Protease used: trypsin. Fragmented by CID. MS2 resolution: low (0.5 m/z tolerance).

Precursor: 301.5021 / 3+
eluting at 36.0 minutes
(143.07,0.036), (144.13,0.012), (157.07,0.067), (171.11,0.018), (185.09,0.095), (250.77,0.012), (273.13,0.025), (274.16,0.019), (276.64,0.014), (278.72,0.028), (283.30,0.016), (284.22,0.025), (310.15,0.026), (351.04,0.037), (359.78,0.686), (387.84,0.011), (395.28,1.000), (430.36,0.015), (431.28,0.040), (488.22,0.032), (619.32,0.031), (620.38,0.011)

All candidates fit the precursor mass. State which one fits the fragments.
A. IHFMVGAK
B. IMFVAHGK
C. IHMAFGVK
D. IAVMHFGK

D, i.e. IAVMHFGK. Matched b and y ions: 2 for A, 2 for B, 2 for C and 9 for D.

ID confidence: confident, 99%
Interpreted peaks:
157.07  a2
185.09  b2
284.22  b3
310.15  y5++
359.78  y6++
395.28  y7++
488.22  y4
619.32  y5
620.38  y5 isotope